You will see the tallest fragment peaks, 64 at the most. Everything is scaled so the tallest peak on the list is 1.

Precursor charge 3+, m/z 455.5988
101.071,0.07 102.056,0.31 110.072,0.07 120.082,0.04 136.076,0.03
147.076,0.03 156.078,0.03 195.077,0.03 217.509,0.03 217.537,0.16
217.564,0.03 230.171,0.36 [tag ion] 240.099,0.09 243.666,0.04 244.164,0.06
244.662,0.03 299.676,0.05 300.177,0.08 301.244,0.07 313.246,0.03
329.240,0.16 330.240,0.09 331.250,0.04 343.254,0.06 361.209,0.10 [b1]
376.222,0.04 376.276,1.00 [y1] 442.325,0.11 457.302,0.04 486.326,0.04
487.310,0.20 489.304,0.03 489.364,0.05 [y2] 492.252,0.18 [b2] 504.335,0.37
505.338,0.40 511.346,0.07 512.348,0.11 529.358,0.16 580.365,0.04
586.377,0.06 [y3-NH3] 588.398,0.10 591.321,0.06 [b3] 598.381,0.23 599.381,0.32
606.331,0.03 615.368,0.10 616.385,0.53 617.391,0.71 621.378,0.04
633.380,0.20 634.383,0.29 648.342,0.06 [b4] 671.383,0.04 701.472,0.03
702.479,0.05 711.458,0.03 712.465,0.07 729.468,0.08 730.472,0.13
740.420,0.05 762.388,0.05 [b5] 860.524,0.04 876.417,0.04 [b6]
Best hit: (tmt)-MMVGNNLK(tmt) (confident, 99%)
Monoisotopic mass: 1363.7722 Da; Error: +1.8 ppm; Explained intensity: 24%; Observed mass: 1363.775 Da

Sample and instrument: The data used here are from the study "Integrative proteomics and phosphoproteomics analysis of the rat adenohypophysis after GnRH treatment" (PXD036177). Derived from Rattus norvegicus. The sample: material: adenohypophysis; multiplexed conditions: negative control and GnRH (gonadorelin) treated. Protease for the digest: trypsin. Mass spectrometer Q Exactive HF, fragmentation HCD.